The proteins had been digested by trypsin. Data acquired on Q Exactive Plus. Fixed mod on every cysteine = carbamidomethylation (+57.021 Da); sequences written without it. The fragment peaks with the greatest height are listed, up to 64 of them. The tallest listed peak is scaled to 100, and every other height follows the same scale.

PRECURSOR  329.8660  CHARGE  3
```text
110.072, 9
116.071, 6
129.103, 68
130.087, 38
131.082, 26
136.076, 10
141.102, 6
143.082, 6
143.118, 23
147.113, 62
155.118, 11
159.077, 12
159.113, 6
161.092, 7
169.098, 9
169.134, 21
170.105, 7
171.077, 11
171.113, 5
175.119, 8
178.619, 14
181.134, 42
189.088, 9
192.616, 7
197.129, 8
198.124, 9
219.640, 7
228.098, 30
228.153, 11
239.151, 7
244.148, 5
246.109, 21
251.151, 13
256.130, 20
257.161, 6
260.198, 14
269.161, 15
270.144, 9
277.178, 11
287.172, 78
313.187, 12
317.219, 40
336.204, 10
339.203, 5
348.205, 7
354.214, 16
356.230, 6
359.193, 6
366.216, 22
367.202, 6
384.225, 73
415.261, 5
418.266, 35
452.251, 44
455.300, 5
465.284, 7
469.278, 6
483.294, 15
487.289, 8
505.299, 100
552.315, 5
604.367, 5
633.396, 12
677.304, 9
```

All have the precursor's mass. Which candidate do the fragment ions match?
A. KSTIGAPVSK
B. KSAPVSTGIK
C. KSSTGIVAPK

Answer: B

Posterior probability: 99%
Interpreted peaks: y1 +K 147.113; y2 +I 260.198; y3 +G 317.219; y3(2+) 159.113; y4 +T 418.266; y5 +S 505.299; y6 +V 604.367; b3 +KSA 287.172; b4 +P 384.225; b4(2+) 192.616; b5 +V 483.294; y1-18 129.103; y1-17 130.087; y5-18 487.289; y5-18(2+) 244.148; b2-18 198.124; b3-18 269.161; b3-17 270.144; b4-18 366.216; b4-17 367.202; b5-18 465.284; b6-18 552.315; a4 356.230; a5 455.300; int(SA-28) 131.082; int(AP-28) 141.102; int(GI-28) 143.118; int(SA) 159.077; int(ST-28) 161.092; int(AP) 169.098; int(PV-28) 169.134; int(ST-18) 171.077; int(GI) 171.113; int(ST) 189.088; int(PV) 197.129; int(STG-18) 228.098; int(STG) 246.109; int(SAP) 256.130; int(STGI) 359.193